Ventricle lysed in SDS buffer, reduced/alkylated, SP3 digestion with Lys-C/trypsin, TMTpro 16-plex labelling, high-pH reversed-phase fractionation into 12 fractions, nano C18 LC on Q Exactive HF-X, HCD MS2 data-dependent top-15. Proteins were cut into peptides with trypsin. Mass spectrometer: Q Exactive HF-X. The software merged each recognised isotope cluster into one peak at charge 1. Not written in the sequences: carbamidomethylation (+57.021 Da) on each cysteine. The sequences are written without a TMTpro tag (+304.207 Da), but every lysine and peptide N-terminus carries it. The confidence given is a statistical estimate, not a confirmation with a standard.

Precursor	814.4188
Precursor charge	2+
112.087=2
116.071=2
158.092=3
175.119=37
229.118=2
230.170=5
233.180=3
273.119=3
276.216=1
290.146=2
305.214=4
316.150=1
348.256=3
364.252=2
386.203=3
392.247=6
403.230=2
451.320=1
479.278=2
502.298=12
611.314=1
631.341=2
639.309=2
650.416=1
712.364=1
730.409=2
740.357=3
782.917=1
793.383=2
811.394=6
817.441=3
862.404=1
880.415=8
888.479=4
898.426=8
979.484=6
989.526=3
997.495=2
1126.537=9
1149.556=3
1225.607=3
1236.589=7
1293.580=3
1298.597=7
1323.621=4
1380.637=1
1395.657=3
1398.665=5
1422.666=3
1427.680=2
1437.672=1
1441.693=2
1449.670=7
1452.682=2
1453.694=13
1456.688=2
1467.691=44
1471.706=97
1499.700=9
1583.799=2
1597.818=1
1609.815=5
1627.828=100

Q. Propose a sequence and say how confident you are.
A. SSCTASVEVLDR
Probability: 99%

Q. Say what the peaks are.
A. 1627.828 precursor+; 175.119 y1+; 502.298 y4+; 1126.537 b8+; 898.426 b6+; 880.415 b6-H2O+; 1236.589 y11+; 979.484 b7-H2O+; 392.247 b1+; 811.394 b5+; 305.214 whole tag; 888.479 y8+; 273.119 y2-NH3+; 989.526 y9+; 158.092 y1-NH3+; 740.357 b4+; 817.441 y7+; 1149.556 y10+; 1225.607 b9+; 386.203 y3-NH3+; 997.495 b7+; 631.341 y5+; 793.383 b5-H2O+; 639.309 b3+; 403.230 y3+; 479.278 b2+; 290.146 y2+; 112.087 R-NH3 immonium; 730.409 y6+; 364.252 a1+; 316.150 internal SVE; 712.364 a4+; 611.314 a3+

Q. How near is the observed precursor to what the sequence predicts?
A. The calculated value is m/z 814.4177, and the resulting error is +1.4 ppm.

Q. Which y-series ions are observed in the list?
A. y1, y2, y3, y4, y5, y6, y7, y8, y9, y10 and y11.

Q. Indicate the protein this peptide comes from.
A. Titin (TTN, A0A9F5I8Y1), residues 5336 to 5347.

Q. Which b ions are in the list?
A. b1, b2, b3, b4, b5, b6, b7, b8 and b9.